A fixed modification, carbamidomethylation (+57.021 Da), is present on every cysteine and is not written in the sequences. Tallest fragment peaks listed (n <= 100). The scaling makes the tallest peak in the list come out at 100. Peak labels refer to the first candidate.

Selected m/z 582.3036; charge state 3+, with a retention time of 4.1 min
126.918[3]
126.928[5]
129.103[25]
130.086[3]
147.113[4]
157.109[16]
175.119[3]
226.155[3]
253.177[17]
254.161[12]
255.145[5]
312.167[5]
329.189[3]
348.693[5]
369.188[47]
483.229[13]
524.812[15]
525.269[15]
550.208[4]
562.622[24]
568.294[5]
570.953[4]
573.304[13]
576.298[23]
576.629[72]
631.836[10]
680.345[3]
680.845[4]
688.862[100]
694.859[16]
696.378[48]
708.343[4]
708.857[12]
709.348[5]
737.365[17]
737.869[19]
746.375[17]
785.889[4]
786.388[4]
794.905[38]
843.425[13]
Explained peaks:
  175.119 y1 +R
  329.189 y3 +GP
  696.378 y8
  348.693 y8 2+
  631.836 y13 2+
  688.862 y14 2+ +N
  746.375 y15 2+ +D
  794.905 y16 2+ +P
  254.161 b2 +RP
  369.188 b3 +D
  483.229 b4 +N
  708.343 b6 +PQ
  525.269 b9 2+ +GQR
  708.857 b14 2+
  737.365 b15 2+ +G
  785.889 b16 2+ +P
  157.109 y1-H2O
  255.145 y2-NH3
  312.167 y3-NH3
  680.345 y14-NH3 2+
  737.869 y15-NH3 2+
  786.388 y16-NH3 2+
  576.298 precursor-H2O 3+
  576.629 precursor-NH3 3+
  680.845 y14-NH3 2+ iso1
Top hit: RPDNPQGQRPGGGVGPR
Reliability: 99%
Monoisotopic mass: 1743.8877 Da
Cleavages seen: 9 of 16
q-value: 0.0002
Protein's organism: Stylophora pistillata
Precursor neutral mass: 1743.889 Da
Order taken from the database: P5-Q6, G7-R9, P10-V14

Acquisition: Material from Stylophora pistillata was analysed. Recorded for this sample: material: whole body tissue; treatment: seawater pCO2 ~940 ppm; time: 62 days; medium: seawater at 28 C; method: Q Exactive HF, label-free. Digested with trypsin. The peptide ions were fragmented by HCD.